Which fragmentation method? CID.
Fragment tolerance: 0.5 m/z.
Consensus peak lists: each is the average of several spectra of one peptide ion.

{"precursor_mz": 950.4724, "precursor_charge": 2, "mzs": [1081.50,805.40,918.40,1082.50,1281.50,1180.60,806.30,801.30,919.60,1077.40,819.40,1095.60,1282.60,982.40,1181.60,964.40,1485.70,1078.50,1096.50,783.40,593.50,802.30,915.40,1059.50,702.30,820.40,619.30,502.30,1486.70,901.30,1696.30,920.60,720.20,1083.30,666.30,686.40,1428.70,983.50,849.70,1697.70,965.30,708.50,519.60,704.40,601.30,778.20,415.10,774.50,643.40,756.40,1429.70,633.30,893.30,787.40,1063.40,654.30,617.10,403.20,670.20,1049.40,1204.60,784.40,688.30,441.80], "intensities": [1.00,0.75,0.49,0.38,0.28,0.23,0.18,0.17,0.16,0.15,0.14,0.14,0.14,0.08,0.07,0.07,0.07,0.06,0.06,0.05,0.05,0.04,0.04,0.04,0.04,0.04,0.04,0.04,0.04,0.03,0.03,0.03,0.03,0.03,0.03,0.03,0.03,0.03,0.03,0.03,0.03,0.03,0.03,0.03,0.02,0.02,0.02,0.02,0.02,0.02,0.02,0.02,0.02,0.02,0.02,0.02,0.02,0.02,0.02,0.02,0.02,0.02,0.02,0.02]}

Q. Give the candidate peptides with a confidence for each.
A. LADDGFTVYLPDFLEGK (almost certain)

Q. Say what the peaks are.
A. {"805.40": "y7", "918.40": "y8", "1081.50": "y9", "1180.60": "y10", "1281.50": "y11", "1428.70": "y12", "1485.70": "y13", "415.10": "b4", "619.30": "b6", "720.20": "b7", "819.40": "b8", "982.40": "b9", "1095.60": "b10", "787.40": "y7-H2O", "1697.70": "y15-H2O", "601.30": "b6-H2O", "702.30": "b7-H2O", "801.30": "b8-H2O", "964.40": "b9-H2O", "1077.40": "b10-H2O", "802.30": "b8-H2O isotope", "806.30": "y7 isotope", "820.40": "b8 isotope", "919.60": "y8 isotope", "965.30": "b9-H2O isotope", "983.50": "b9 isotope", "1082.50": "y9 isotope", "1096.50": "b10 isotope", "1181.60": "y10 isotope", "1282.60": "y11 isotope", "1429.70": "y12 isotope", "1486.70": "y13 isotope"}

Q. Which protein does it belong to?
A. Uncharacterized AIM2 family protein C30D10.14 (SPBC30D10.14, O14359), residues 65 to 81.

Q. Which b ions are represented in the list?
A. b4, b6, b7, b8, b9 and b10.

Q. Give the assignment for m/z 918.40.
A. Peak at m/z 918.40, assigned y8: the last 8 residues (LPDFLEGK), charge 1+.